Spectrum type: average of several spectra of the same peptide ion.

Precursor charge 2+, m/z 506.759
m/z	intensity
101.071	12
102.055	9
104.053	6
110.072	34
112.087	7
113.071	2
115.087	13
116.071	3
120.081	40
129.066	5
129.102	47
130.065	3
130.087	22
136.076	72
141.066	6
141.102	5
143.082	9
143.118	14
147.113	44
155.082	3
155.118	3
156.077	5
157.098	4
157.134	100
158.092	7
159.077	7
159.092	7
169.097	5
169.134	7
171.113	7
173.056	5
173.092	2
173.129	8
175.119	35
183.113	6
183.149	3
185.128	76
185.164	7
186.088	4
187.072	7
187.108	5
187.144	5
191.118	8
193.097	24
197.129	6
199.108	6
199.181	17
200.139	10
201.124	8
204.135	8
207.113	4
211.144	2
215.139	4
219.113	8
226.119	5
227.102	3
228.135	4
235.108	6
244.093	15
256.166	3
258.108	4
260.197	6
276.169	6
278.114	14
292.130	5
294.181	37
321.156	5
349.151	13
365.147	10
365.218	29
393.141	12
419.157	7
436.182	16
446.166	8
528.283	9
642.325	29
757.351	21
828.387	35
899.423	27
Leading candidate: IAADGGYAFK
Chance of being right: 99%
Elemental formula: C47H69N11O14
Monoisotopic mass: 1011.5025 Da
Matched intensity: 66%
Bonds covered: 8 of 9
Residues the ladder does not order: none
Fragment ions: {"115.087": "internal AA-CO", "120.081": "imm(F)", "129.102": "y_1-H2O", "130.087": "y_1-NH3", "136.076": "imm(Y)", "143.082": "internal AA", "147.113": "y_1", "157.134": "a_2", "159.077": "internal AD-CO", "173.056": "internal DG", "185.128": "b_2", "187.072": "internal AD", "191.118": "internal AF-CO", "207.113": "internal YA-CO", "219.113": "internal AF", "235.108": "internal YA", "244.093": "internal ADG", "256.166": "b_3", "258.108": "internal AAD", "276.169": "y_2-H2O", "278.114": "internal GGY", "292.130": "internal GYA", "294.181": "y_2", "349.151": "internal GGYA", "365.218": "y_3", "393.141": "internal DGGY", "528.283": "y_4", "642.325": "y_6", "757.351": "y_7", "828.387": "y_8", "899.423": "y_9"}

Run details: Sample source (organism): Escherichia coli. Precursors were fragmented using HCD.